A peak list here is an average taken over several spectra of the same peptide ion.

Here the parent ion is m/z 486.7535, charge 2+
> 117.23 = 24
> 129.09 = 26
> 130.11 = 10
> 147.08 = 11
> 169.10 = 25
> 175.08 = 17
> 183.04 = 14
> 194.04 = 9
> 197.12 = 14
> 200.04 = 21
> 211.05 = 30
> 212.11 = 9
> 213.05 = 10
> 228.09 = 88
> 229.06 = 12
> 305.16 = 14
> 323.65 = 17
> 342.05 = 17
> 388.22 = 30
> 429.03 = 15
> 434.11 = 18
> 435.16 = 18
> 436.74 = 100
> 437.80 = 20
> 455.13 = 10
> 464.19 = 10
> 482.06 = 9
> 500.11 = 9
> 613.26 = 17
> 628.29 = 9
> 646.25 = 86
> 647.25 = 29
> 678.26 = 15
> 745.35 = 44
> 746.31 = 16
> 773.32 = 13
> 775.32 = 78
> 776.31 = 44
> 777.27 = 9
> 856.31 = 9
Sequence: VQVPDESAK
Confidence: confident
Could also be: none
Modified residues: none
Chemical formula: C41H69N11O16
Theoretical neutral mass: 971.4924 Da
Share of listed intensity explained: 43%
Bond coverage: 5 of 8
Order not shown by the fragments: V1-Q2, P4-D5, S7-A8
Peak assignments:
> 117.23 = 24 none
> 129.09 = 26 y1-18
> 130.11 = 10 none
> 147.08 = 11 y1
> 169.10 = 25 none
> 175.08 = 17 none
> 183.04 = 14 none
> 194.04 = 9 none
> 197.12 = 14 none
> 200.04 = 21 a2 or y2-18
> 211.05 = 30 b2-17
> 212.11 = 9 none
> 213.05 = 10 none
> 228.09 = 88 b2
> 229.06 = 12 none
> 305.16 = 14 y3
> 323.65 = 17 y6^2
> 342.05 = 17 none
> 388.22 = 30 none
> 429.03 = 15 none
> 434.11 = 18 y4
> 435.16 = 18 none
> 436.74 = 100 none
> 437.80 = 20 none
> 455.13 = 10 none
> 464.19 = 10 none
> 482.06 = 9 none
> 500.11 = 9 none
> 613.26 = 17 none
> 628.29 = 9 y6-18
> 646.25 = 86 y6
> 647.25 = 29 y6 iso1
> 678.26 = 15 none
> 745.35 = 44 y7
> 746.31 = 16 y7 iso1
> 773.32 = 13 none
> 775.32 = 78 none
> 776.31 = 44 none
> 777.27 = 9 none
> 856.31 = 9 y8-17

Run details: The biological material was derived from Zea mays. Precursor fragmentation: HCD. The fragment scans are low resolution (about ±0.5 m/z).